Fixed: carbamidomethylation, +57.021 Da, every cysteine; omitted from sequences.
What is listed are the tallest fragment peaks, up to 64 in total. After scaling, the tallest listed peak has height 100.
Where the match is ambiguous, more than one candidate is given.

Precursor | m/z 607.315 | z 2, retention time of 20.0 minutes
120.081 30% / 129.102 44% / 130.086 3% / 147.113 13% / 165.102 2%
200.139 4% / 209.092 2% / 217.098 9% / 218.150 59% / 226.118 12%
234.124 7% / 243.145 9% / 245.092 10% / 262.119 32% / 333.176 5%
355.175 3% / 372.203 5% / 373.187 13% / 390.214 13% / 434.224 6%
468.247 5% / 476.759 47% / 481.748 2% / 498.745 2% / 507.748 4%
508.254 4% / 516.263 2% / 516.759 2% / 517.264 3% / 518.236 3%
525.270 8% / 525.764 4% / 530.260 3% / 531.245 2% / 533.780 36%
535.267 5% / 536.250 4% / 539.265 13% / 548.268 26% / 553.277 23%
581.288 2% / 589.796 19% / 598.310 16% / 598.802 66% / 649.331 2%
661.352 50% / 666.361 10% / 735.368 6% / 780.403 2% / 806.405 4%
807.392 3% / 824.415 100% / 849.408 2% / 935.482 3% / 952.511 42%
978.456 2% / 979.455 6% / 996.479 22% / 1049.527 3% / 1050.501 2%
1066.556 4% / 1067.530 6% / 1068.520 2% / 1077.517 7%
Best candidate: FNKYINTDAK, probability 99%
Modified residues: none; Formula: C55H84N14O17; Theoretical neutral mass: 1212.6139 Da; Matched intensity: 87%; Cleavages seen: 9 of 9
Ion assignments:
824.42: y7
598.80: p-NH3++
218.15: y2
661.35: y6
476.76: y8++
129.10: y1-H2O
952.51: y8
533.78: y9++
262.12: b2
120.08: F immonium
548.27: y5
553.28: b4
996.48: b8
598.31: p-H2O++
390.21: b3
147.11: y1
373.19: b3-NH3
666.36: b5
245.09: b2-NH3
243.15: int NK
525.27: y9-NH3++
234.12: a2
434.22: y4
979.46: b8-NH3
468.25: y8-NH3++
372.20: b3-H2O
333.18: y3
535.27: b4-H2O
200.14: y2-H2O
806.41: y7-H2O
536.25: b4-NH3
1066.56: y9
130.09: y1-NH3
1049.53: y9-NH3
530.26: y5-H2O
807.39: y7-NH3
935.48: y8-NH3
780.40: b6
649.33: b5-NH3
531.25: y5-NH3
498.75: b8++

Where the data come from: Sample conditions: run type: standard. For these spectra the fragmentation method was HCD. Origin: chemical peptide synthesis.